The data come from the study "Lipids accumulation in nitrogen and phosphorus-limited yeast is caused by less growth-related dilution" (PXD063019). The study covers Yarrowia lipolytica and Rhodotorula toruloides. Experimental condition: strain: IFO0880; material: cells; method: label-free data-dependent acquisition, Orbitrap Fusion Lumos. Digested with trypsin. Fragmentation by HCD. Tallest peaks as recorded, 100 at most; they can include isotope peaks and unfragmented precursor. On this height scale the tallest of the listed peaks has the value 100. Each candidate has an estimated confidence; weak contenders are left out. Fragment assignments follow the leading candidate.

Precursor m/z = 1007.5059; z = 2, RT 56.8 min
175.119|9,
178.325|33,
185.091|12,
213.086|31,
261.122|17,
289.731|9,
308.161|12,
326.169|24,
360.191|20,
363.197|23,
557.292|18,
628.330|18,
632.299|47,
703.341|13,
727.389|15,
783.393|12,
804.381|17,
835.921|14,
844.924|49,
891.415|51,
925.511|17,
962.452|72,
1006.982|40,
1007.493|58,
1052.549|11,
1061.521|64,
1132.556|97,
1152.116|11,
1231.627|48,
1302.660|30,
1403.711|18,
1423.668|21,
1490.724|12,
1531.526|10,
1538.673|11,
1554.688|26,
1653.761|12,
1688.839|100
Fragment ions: 175.119: y1 +R, 363.197: y3 +TS, 632.299: y6 +PGD, 703.341: y7 +A, 804.381: y8 +T, 891.415: y9 +S, 962.452: y10 +A, 1061.521: y11 +V, 1132.556: y12 +A, 1231.627: y13 +V, 1302.660: y14 +A, 1403.711: y15 +T, 1490.724: y16 +S, 1688.839: y18 +PT, 844.924: y18++, 213.086: b2 +DP, 326.169: b3 +I, 783.393: b8, 1052.549: b11 +VAV, 835.921: y18-H2O++, 308.161: b3-H2O, 185.091: a2, 557.292: internal PTSTAV
Peptide: DPIPTSTAVAVASTAPGDTSR
Est. probability: 99%
PTMs: none | Elemental formula: C84H140N24O33 | Theoretical neutral mass: 2013.0015 Da | Error: -2.1 ppm | Explained intensity: 71% | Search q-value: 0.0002 | Observed mass: 2012.997 Da | Order not fixed by the main ion series: D1-P2, P4-T5, P16-D18, T19-S20